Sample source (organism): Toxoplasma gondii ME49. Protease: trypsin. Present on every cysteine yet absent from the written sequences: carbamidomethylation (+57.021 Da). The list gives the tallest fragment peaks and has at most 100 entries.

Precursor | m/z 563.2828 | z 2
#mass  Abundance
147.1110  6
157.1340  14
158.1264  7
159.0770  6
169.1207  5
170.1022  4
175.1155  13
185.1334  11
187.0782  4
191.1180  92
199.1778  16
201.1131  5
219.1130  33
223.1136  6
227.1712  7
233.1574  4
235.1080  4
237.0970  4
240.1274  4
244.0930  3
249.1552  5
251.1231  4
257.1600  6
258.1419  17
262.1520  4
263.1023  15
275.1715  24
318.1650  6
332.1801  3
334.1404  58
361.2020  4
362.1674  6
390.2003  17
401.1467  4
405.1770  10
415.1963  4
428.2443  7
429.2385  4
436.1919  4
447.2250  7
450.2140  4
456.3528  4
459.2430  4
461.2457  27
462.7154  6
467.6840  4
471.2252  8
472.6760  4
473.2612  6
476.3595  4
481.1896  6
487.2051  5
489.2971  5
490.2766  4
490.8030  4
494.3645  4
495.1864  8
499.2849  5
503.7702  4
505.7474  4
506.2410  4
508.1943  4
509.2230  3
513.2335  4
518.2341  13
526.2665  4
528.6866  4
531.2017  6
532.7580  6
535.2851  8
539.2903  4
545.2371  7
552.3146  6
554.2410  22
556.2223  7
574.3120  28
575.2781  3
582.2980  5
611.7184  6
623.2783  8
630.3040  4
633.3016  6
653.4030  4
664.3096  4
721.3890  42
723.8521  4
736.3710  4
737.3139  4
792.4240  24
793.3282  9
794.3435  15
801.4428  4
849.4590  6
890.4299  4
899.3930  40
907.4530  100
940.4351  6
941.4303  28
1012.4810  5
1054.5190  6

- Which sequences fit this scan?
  {"AFDAFLADQK": "firm"}

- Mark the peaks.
  147.1110  y1
191.1180  a2
219.1130  b2
235.1080  internal-FD-CO
244.0930  internal-DQ
257.1600  y2-H2O
258.1419  y2-NH3
263.1023  internal-FD
275.1715  y2
334.1404  b3
361.2020  y6 2+
390.2003  y3
405.1770  b4
447.2250  internal-DAFL
574.3120  y5
721.3890  y6
736.3710  b7
792.4240  y7
890.4299  y8-NH3
907.4530  y8
1054.5190  y9

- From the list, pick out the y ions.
  y1, y2, y3, y5, y6, y7, y8 and y9.

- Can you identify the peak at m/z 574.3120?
  m/z 574.3120 = y5; the last 5 residues (LADQK), charge 1+.

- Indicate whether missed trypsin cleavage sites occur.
  Missed sites: 0.